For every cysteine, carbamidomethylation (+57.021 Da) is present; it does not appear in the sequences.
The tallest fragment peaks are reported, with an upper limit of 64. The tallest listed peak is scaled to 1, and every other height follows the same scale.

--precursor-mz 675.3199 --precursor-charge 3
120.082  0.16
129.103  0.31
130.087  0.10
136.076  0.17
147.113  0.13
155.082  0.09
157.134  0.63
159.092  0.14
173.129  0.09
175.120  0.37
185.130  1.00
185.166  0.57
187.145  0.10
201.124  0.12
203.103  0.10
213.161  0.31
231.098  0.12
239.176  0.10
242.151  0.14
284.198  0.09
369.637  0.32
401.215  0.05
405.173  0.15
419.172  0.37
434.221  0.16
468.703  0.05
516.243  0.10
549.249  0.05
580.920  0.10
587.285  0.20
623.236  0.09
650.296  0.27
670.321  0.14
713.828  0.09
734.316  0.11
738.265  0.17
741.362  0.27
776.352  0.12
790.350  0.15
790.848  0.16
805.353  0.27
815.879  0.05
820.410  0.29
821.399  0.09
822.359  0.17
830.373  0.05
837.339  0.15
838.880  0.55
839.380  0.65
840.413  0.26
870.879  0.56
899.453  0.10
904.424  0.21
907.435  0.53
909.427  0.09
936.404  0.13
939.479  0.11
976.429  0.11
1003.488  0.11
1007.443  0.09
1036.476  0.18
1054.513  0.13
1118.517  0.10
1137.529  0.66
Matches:
- ALVPGCGGGHDVVAM[Oxidation]AS[Formyl]PER (prob. 0.90)
Modified residues: oxidation on M15 and formylation on S17
Chemical formula: C83H134N26O29S2
Monoisotopic mass: 2022.9251 Da
Intensity explained: 43%
Precursor neutral mass: 2022.938 Da
Order taken from the database: A1-L2, G5-C6, G7-H10, P18-E19
Identified fragments:
120.082  0.16 none
129.103  0.31 none
130.087  0.10 none
136.076  0.17 none
147.113  0.13 none
155.082  0.09 none
157.134  0.63 a(2)
159.092  0.14 none
173.129  0.09 none
175.120  0.37 y(1)
185.130  1.00 b(2)
185.166  0.57 none
187.145  0.10 none
201.124  0.12 none
203.103  0.10 none
213.161  0.31 none
231.098  0.12 none
239.176  0.10 none
242.151  0.14 none
284.198  0.09 b(3)
369.637  0.32 none
401.215  0.05 y(3)
405.173  0.15 none
419.172  0.37 none
434.221  0.16 none
468.703  0.05 none
516.243  0.10 y(4)
549.249  0.05 none
580.920  0.10 y(17)³⁺
587.285  0.20 y(5)
623.236  0.09 none
650.296  0.27 none
670.321  0.14 y(6)-CH4SO
713.828  0.09 y(14)²⁺
734.316  0.11 y(6)
738.265  0.17 none
741.362  0.27 none
776.352  0.12 none
790.350  0.15 y(16)-CH4SO²⁺
790.848  0.16 y(16)-CH4SO²⁺+i
805.353  0.27 y(7)
815.879  0.05 none
820.410  0.29 none
821.399  0.09 none
822.359  0.17 y(16)²⁺
830.373  0.05 none
837.339  0.15 none
838.880  0.55 y(17)-CH4SO²⁺
839.380  0.65 y(17)-CH4SO²⁺+i
840.413  0.26 none
870.879  0.56 y(17)²⁺
899.453  0.10 none
904.424  0.21 y(8)
907.435  0.53 none
909.427  0.09 none
936.404  0.13 none
939.479  0.11 none
976.429  0.11 none
1003.488  0.11 y(9)
1007.443  0.09 none
1036.476  0.18 none
1054.513  0.13 none
1118.517  0.10 y(10)
1137.529  0.66 none

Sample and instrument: Taxonomy: Arabidopsis thaliana. The peptides come from proteins digested with trypsin. The mass spectrometer was Q Exactive.